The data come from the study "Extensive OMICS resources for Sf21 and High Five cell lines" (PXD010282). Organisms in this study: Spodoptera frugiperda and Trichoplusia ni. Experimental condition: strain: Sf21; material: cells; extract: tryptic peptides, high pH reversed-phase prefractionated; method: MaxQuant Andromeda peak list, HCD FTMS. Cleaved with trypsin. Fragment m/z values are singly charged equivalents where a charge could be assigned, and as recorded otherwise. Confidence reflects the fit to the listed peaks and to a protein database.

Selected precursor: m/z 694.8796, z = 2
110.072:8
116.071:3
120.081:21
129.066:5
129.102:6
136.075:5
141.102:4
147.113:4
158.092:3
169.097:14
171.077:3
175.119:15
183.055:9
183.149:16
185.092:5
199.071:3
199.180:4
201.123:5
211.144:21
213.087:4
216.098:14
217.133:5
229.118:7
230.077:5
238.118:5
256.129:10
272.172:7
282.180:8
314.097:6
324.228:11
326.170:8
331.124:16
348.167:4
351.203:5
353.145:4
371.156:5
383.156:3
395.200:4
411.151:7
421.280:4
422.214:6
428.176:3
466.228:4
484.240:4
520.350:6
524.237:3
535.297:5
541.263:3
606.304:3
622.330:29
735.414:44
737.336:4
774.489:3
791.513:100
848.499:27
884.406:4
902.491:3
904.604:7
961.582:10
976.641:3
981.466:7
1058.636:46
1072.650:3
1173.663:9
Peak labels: 175.119 y1; 422.214 y3; 535.297 y4; 622.330 y5; 735.414 y6; 848.499 y7; 961.582 y8; 1058.636 y9; 1173.663 y10; 216.098 b2; 331.124 b3; 428.176 b4; 541.263 b5; 158.092 y1-NH3; 348.167 y2-NH3; 199.071 b2-NH3; 314.097 b3-NH3; 411.151 b4-NH3; 524.237 b5-NH3; 183.149 int(PL-CO); 185.092 int(DP-CO); 201.123 int(IS); 211.144 int(PL); 213.087 int(DP); 230.077 int(ND); 324.228 int(PLI); 326.170 int(DPL)
Call: TNDPLIISLGW[Trp->Kynurenin]R
Certainty: 90%
Could also be: none found
Modifications: oxidation to kynurenine on W11; Monoisotopic mass: 1387.7460 Da; Mass error: -0.9 ppm; Share of listed intensity explained: 52%; Precursor neutral mass: 1387.745 Da; Residues whose order the peaks leave open: T1-N2, G10-W11